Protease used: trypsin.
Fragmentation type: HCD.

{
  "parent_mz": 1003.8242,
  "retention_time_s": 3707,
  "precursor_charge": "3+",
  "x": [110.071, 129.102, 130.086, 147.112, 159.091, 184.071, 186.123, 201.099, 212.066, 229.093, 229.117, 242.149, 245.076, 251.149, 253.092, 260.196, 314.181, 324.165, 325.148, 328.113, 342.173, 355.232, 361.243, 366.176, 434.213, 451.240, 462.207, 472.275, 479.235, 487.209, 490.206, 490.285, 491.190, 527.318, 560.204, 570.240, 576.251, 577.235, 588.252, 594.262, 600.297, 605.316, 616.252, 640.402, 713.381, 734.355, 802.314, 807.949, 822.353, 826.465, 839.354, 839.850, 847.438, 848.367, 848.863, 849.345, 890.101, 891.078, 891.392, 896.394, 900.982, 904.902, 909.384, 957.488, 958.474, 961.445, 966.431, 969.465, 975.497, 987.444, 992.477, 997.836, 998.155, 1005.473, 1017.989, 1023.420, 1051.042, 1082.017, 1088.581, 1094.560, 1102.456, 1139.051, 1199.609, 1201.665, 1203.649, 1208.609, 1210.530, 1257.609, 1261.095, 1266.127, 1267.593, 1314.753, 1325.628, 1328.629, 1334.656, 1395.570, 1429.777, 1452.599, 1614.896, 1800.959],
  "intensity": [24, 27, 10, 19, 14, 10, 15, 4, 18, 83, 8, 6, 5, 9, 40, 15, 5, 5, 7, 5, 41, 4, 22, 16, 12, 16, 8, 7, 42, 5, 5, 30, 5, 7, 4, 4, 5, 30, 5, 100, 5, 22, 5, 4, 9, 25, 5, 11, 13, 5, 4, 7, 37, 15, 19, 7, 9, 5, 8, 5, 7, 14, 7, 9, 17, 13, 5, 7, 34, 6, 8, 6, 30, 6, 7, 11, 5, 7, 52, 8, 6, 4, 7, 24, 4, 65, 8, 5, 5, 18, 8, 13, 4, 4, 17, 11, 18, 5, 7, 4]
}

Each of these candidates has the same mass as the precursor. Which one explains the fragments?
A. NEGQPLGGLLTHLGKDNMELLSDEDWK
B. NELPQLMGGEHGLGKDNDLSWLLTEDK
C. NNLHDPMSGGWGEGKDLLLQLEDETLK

Selected: C, NNLHDPMSGGWGEGKDLLLQLEDETLK. Ion matches (b and y): 2 for A, 2 for B and 35 for C.

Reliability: firm, 99%
Peak assignments: 110.071 imm H, 129.102 y1-H2O, 130.086 y1-NH3, 147.112 y1, 159.091 imm W, 186.123 internal GK, 201.099 a2, 212.066 b2-NH3, 229.093 b2, 229.117 internal DL, 242.149 internal LQ, 245.076 internal ED, 251.149 internal LH, 253.092 internal HD, 260.196 y2, 314.181 a3, 324.165 b3-H2O, 325.148 b3-NH3, 342.173 b3, 355.232 internal LLQ, 361.243 y3, 366.176 internal LHD, 451.240 a4, 462.207 b4-NH3, 472.275 y4-H2O, 479.235 b4, 490.285 y4, 576.251 b5-H2O, 577.235 b5-NH3, 594.262 b5, 605.316 y5, 616.252 internal PMSGGW, 734.355 y6, 807.949 y14(2+), 822.353 b7, 839.354 b16-H2O(2+), 839.850 b16-NH3(2+), 847.438 y7, 848.367 b16(2+), 848.863 b16(2+) M+1, 890.101 y24(3+), 896.394 b17-NH3(2+), 900.982 y16(2+), 904.902 b17(2+), 909.384 b8, 957.488 y8-H2O, 958.474 y8-NH3, 961.445 b18(2+), 975.497 y8, 998.155 precursor-NH3(3+), 1017.989 b19(2+), 1023.420 b10, 1051.042 y19(2+), 1082.017 b20(2+), 1088.581 y9, 1094.560 y20(2+), 1199.609 y22-H2O(2+), 1201.665 y10, 1208.609 y22(2+), 1257.609 y23-NH3(2+), 1266.127 y23(2+), 1314.753 y11, 1334.656 y24(2+), 1395.570 b13, 1429.777 y12, 1452.599 b14, 1614.896 y14, 1800.959 y16